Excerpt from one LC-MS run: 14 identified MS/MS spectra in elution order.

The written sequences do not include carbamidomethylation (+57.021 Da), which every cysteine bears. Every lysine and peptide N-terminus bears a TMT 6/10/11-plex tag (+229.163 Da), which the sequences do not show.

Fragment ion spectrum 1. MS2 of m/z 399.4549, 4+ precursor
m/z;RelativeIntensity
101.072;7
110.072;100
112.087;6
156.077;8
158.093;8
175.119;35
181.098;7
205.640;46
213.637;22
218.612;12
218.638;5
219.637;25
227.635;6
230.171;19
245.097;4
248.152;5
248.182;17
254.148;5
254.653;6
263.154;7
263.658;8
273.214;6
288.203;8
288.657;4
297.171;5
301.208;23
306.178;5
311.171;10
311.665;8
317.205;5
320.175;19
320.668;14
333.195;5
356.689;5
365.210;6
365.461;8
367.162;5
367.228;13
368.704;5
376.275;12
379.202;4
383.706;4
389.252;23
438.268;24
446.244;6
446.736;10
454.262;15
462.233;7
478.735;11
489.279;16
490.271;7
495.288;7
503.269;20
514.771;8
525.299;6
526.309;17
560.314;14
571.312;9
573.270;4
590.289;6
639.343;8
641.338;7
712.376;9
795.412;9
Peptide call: AHSNPM[Oxidation]ADHTLR
Reliability: confident
Error: +1.3 ppm
Ion assignments:
mz,ion
175.119,y1
288.203,y2
389.252,y3
526.309,y4
263.658,y4^2+
641.338,y5
712.376,y6
356.689,y6^2+
478.735,y8^2+
301.208,b1
438.268,b2
219.637,b2^2+
525.299,b3
263.154,b3^2+
639.343,b4
320.175,b4^2+
368.704,b5^2+
158.093,y1-17
254.653,y4-18^2+
795.412,y7-64
446.736,y8-64^2+
254.148,b3-18^2+
311.171,b4-18^2+
311.665,b4-17^2+
273.214,a1
245.097,int. PM[Oxidation]
110.072,imm(H)
112.087,imm(R-17)
230.171,tag ion

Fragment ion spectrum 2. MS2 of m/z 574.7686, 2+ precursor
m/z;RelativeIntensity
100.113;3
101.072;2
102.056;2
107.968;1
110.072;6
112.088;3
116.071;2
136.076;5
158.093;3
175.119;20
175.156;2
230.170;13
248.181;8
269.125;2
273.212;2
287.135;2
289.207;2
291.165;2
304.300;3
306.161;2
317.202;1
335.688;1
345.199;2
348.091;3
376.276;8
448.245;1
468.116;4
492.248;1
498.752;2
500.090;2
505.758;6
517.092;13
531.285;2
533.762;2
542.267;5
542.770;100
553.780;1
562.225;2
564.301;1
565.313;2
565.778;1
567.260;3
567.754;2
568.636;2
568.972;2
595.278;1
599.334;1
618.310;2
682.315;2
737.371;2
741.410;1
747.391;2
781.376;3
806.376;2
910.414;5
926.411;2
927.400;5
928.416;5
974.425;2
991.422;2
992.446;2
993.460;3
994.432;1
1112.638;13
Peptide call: SMM[Oxidation]SYER
Reliability: fairly confident
Error: +1.9 ppm
Ion assignments:
mz,ion
175.119,y1
317.202,b1
448.245,b2
595.278,b3
682.315,b4
974.425,b6
158.093,y1-17
287.135,y2-17
531.285,b3-64
618.310,b4-64
781.376,b5-64
289.207,a1
542.770,precursor-64^2+
102.056,imm(E)
112.088,imm(R-17)
136.076,imm(Y)
230.170,tag ion

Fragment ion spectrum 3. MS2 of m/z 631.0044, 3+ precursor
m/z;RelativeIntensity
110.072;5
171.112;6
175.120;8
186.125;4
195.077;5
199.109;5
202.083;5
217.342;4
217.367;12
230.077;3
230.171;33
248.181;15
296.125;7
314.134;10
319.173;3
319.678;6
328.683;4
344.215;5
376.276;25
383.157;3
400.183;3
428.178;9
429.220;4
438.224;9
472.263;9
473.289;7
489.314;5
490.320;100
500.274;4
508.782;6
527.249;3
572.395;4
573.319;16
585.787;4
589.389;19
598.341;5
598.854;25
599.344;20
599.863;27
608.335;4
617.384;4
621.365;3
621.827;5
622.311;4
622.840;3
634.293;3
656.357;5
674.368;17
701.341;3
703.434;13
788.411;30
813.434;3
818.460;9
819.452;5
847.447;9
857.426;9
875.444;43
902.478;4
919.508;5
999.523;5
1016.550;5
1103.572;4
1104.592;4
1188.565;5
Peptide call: NQTTNSPTDNVNK
Reliability: confident
Error: +3.4 ppm
Ion assignments:
mz,ion
376.276,y1
490.320,y2
589.389,y3
703.434,y4
818.460,y5
919.508,y6
1016.550,y7
508.782,y7^2+
344.215,b1
573.319,b3
674.368,b4
788.411,b5
875.444,b6
1188.565,b9
473.289,y2-17
902.478,y6-17
999.523,y7-17
500.274,y7-17^2+
656.357,b4-18
857.426,b6-18
847.447,a6
171.112,int. PT-28
199.109,int. PT
202.083,int. NS
230.077,int. DN
296.125,int. PTD-18
314.134,int. PTD
400.183,int. TNSP
428.178,int. PTDN
527.249,int. PTDNV
230.171,tag ion

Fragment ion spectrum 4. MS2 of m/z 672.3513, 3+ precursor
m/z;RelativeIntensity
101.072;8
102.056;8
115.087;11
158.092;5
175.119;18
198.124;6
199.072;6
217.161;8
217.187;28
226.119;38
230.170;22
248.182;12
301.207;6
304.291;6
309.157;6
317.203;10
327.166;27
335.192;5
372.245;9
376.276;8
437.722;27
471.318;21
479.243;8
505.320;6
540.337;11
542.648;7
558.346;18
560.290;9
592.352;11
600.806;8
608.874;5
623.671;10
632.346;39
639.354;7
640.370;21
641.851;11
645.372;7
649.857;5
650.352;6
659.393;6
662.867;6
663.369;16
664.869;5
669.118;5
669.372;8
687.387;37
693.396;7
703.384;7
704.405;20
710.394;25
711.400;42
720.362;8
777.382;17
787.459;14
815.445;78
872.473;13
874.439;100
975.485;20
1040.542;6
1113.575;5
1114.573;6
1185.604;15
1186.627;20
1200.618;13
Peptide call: AAVSEQPQTPGGSQATTR
Reliability: confident
Error: +1.9 ppm
Ion assignments:
mz,ion
175.119,y1
720.362,y7
777.382,y8
874.439,y9
437.722,y9^2+
975.485,y10
600.806,y12^2+
301.207,b1
372.245,b2
471.318,b3
558.346,b4
687.387,b5
815.445,b6
1040.542,b8
158.092,y1-17
479.243,y10-18^2+
540.337,b4-18
669.372,b5-18
659.393,a5
198.124,int. QP-28
226.119,int. QP
309.157,int. PQT-18
327.166,int. PQT
101.072,imm(Q)
102.056,imm(E)
230.170,tag ion
Further peaks fit a co-eluting peptide: STVDAPAPAAGR, 2+, precursor 671.37. Ions: b4 632.346, y7 639.354, b5 703.384, y8 710.394

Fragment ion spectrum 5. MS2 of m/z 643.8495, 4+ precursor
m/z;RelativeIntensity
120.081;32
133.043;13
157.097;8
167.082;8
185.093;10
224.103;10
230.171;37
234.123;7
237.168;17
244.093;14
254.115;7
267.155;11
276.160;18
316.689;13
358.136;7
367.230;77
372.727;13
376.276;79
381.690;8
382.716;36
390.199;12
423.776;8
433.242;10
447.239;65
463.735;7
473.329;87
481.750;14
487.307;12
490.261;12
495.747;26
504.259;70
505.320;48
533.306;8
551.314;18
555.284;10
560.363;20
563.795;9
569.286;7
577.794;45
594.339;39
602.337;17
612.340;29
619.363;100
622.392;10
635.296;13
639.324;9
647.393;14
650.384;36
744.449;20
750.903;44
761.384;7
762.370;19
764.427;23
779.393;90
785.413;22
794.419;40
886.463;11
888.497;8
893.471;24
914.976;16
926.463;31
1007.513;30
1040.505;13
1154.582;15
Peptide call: TASKPEDTPDSPSGPSSPK
Reliability: confident
Error: +2.0 ppm
Ion assignments:
mz,ion
376.276,y1
473.329,y2
237.168,y2^2+
560.363,y3
647.393,y4
744.449,y5
372.727,y5^2+
888.497,y7
423.776,b4^2+
594.339,b7^2+
750.903,b10^2+
794.419,b11^2+
886.463,b13^2+
914.976,b14^2+
785.413,b11-18^2+
230.171,tag ion

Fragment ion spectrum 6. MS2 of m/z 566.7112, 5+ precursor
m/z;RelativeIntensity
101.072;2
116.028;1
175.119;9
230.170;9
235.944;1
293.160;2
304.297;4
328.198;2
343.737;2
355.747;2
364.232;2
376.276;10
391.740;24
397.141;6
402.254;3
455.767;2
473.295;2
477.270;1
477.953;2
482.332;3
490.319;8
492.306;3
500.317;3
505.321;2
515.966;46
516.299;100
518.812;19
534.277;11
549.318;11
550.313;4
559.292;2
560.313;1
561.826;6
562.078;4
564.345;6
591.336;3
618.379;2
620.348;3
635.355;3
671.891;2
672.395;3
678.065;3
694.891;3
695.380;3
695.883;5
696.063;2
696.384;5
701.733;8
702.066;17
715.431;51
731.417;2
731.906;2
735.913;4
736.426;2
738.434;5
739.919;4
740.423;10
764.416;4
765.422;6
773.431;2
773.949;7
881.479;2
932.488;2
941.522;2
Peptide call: DKTPVQSQQPSATAPSGADEK
Reliability: fairly confident
Error: +2.5 ppm
Ion assignments:
mz,ion
376.276,y1
505.321,y2
620.348,y3
932.488,y7
402.254,b3^2+
500.317,b5^2+
564.345,b6^2+
671.891,b8^2+
735.913,b9^2+
101.072,imm(Q)
230.170,tag ion
672.395,b8^2+ 13C

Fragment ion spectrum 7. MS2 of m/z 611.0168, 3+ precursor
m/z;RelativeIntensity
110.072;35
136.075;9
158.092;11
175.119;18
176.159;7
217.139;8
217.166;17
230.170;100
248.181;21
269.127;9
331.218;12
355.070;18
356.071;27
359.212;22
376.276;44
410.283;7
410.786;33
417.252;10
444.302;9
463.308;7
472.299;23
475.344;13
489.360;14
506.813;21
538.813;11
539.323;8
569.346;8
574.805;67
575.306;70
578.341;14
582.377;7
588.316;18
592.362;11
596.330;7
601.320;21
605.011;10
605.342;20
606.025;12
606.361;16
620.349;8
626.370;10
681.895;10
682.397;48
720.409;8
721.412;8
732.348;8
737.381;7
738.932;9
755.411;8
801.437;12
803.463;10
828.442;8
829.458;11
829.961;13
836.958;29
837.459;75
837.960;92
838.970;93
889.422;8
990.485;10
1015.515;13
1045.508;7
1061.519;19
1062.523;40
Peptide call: GNGNKFYSEK
Reliability: fairly confident
Error: +2.3 ppm
Ion assignments:
mz,ion
376.276,y1
755.411,y4
538.813,b6^2+
620.349,b7^2+
605.011,precursor-18^3+
605.342,precursor-17^3+
136.075,imm(Y)
230.170,tag ion

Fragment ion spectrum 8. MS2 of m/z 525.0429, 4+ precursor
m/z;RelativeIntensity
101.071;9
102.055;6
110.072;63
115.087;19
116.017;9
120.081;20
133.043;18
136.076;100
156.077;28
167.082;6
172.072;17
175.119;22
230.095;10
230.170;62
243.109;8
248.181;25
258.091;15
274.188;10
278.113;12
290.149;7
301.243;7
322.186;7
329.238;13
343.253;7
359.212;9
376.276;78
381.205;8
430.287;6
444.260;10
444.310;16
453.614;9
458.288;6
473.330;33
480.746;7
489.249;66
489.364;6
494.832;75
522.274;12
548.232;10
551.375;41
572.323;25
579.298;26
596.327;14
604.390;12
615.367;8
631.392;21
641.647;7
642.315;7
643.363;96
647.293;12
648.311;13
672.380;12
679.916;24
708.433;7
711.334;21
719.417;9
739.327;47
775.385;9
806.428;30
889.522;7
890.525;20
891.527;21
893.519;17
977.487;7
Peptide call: EYGCPCITGKPK
Reliability: confident
Error: +2.8 ppm
Ion assignments:
mz,ion
376.276,y1
473.330,y2
444.310,y4^2+
494.832,y5^2+
551.375,y6^2+
631.392,y7^2+
679.916,y8^2+
453.614,y8^3+
359.212,b1
522.274,b2
579.298,b3
739.327,b4
711.334,a4
102.055,imm(E)
133.043,imm(C(cam))
136.076,imm(Y)
230.170,tag ion

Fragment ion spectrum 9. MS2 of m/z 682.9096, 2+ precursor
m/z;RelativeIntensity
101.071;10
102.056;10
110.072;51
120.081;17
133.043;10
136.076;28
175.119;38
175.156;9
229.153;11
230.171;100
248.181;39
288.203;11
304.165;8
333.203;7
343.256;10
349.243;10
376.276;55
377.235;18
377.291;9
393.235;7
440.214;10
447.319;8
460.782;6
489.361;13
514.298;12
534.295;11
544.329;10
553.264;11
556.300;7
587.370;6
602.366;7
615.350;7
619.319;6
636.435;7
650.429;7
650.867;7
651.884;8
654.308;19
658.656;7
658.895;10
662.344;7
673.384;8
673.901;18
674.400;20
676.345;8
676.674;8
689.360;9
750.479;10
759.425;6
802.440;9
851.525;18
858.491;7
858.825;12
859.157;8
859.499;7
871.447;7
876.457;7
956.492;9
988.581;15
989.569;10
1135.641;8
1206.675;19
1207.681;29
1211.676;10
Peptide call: FHTNFLK
Reliability: confident
Error: +2.1 ppm
Ion assignments:
mz,ion
376.276,y1
489.361,y2
636.435,y3
750.479,y4
851.525,y5
988.581,y6
377.235,b1
514.298,b2
615.350,b3
876.457,b5
349.243,a1
673.901,precursor-18^2+
674.400,precursor-17^2+
110.072,imm(H)
120.081,imm(F)
230.171,tag ion

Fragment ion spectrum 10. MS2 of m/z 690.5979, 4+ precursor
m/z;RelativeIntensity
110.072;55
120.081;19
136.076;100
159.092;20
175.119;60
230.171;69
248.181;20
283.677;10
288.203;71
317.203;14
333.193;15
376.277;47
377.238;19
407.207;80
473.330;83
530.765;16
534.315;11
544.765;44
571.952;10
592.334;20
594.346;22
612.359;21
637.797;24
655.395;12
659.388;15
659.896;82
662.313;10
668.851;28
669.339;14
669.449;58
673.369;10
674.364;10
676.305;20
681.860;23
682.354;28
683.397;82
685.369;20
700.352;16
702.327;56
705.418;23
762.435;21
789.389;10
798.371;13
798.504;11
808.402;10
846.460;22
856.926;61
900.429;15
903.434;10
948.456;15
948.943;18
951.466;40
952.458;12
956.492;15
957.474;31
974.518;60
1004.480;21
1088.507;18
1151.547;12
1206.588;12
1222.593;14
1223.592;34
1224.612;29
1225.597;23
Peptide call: SPPTAYNSPTDKEDYMTDLR
Reliability: confident
Error: +3.6 ppm
Ion assignments:
mz,ion
175.119,y1
288.203,y2
798.371,y6
700.352,y9^2+
808.402,y11^2+
856.926,y12^2+
900.429,y13^2+
957.474,y14^2+
317.203,b1
612.359,b4
683.397,b5
846.460,b6
948.456,y14-18^2+
948.943,y14-17^2+
594.346,b4-18
136.076,imm(Y)
230.171,tag ion
Further peaks fit a co-eluting peptide: FTNIGPDTMR, 2+, precursor 690.86. Ions: y3 407.207, b3 592.334, b4 705.418, b5 762.435, y8 903.434, b7 974.518, y9 1004.480

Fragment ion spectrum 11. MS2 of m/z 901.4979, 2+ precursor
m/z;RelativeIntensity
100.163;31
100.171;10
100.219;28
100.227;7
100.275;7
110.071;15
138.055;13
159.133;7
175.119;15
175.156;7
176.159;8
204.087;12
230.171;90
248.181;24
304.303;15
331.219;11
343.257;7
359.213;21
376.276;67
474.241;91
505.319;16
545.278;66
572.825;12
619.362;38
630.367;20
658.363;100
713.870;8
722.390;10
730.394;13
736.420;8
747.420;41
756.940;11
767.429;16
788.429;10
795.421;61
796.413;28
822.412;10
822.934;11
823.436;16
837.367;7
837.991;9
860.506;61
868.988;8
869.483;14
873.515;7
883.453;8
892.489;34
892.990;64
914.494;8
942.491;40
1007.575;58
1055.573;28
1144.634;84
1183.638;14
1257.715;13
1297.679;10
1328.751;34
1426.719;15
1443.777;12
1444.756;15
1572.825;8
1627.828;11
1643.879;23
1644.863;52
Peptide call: EDAIHFLQNEK
Reliability: confident
Error: +2.0 ppm
Ion assignments:
mz,ion
376.276,y1
505.319,y2
619.362,y3
747.420,y4
860.506,y5
1007.575,y6
1144.634,y7
572.825,y7^2+
1257.715,y8
1328.751,y9
1443.777,y10
722.390,y10^2+
359.213,b1
474.241,b2
545.278,b3
658.363,b4
795.421,b5
942.491,b6
1055.573,b7
1183.638,b8
1297.679,b9
1426.719,b10
713.870,b10^2+
730.394,y4-17
331.219,a1
630.367,a4
767.429,a5
914.494,a6
892.489,precursor-18^2+
892.990,precursor-17^2+
110.071,imm(H)
230.171,tag ion

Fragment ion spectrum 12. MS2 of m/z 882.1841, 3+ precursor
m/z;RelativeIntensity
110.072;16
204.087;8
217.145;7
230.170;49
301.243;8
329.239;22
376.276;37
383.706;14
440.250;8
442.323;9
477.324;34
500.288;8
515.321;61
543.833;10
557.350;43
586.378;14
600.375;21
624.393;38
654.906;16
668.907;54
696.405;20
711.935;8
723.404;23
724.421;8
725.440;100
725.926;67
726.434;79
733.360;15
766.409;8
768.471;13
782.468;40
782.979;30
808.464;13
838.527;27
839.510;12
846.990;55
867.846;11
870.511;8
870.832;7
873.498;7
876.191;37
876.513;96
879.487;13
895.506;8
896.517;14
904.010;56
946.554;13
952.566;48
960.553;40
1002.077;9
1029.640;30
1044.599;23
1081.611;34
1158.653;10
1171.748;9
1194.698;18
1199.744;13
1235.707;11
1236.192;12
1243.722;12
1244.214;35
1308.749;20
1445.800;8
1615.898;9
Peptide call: VIDKDGIHNLENITFTK
Reliability: confident
Error: +3.8 ppm
Ion assignments:
mz,ion
376.276,y1
477.324,y2
624.393,y3
725.440,y4
838.527,y5
952.566,y6
1081.611,y7
1194.698,y8
1308.749,y9
1445.800,y10
723.404,y10^2+
1615.898,y12
1044.599,y14^2+
1158.653,y16^2+
329.239,b1
442.323,b2
557.350,b3
1029.640,b5
515.321,b5^2+
543.833,b6^2+
1199.744,b7
600.375,b7^2+
668.907,b8^2+
725.926,b9^2+
782.468,b10^2+
846.990,b11^2+
904.010,b12^2+
960.553,b13^2+
895.506,b12-17^2+
1002.077,b14-18^2+
301.243,a1
1171.748,a7
876.513,precursor-17^3+
586.378,int. IDK
110.072,imm(H)
230.170,tag ion
726.434,b9^2+ 13C

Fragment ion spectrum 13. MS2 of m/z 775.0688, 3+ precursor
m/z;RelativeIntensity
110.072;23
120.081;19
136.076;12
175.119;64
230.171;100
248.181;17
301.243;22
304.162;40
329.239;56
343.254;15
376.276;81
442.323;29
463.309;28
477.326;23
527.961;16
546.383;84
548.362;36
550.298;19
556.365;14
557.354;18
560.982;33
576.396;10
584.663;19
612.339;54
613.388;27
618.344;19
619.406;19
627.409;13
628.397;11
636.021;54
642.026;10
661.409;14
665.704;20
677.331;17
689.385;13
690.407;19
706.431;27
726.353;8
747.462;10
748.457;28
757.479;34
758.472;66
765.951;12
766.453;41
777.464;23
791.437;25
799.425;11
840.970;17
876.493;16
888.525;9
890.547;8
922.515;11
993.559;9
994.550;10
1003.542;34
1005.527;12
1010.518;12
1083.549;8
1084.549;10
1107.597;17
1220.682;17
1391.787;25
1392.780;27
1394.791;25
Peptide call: VLRPGGAFYFMEHVADER
Reliability: fairly confident
Error: +2.7 ppm
Ion assignments:
mz,ion
175.119,y1
304.162,y2
726.353,y6
329.239,b1
442.323,b2
799.425,b12^2+
1010.518,b16^2+
301.243,a1
110.072,imm(H)
120.081,imm(F)
136.076,imm(Y)
230.171,tag ion
Further peaks fit a co-eluting peptide: VINAFNDGLK, 2+, precursor 774.96. Ions: y1 376.276, y3 546.383, b3 556.365, y4 661.409, y6 922.515, y7 993.559, b7 1003.542, y8 1107.597, y9 1220.682

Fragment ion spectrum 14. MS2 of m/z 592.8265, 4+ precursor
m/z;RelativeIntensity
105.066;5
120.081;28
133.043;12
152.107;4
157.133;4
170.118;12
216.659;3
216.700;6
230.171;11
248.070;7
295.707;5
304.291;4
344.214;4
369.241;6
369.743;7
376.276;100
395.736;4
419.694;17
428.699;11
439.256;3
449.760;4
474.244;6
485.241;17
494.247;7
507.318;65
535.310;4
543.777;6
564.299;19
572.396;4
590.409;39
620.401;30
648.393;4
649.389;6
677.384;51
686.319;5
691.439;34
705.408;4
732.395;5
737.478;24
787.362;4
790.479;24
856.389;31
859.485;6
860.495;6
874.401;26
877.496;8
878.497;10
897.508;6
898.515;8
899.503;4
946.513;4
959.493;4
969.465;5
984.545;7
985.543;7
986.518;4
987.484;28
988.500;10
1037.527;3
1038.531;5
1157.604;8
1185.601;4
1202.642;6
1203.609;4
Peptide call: TFGLGEADCGLRPLFEK
Reliability: fairly confident
Error: +4.5 ppm
Ion assignments:
mz,ion
376.276,y1
732.395,y10^2+
535.310,b3
648.393,b4
705.408,b5
988.500,b16-17^2+
507.318,a3
620.401,a4
120.081,imm(F)
133.043,imm(C(cam))
230.171,tag ion

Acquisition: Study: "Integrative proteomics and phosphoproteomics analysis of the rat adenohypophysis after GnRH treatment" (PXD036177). Sampled organism(s): Rattus norvegicus. Conditions of this sample: material: adenohypophysis; multiplexed conditions: negative control and GnRH (gonadorelin) treated. Protease: trypsin. Fragmentation was carried out by HCD, with Q Exactive HF as the instrument.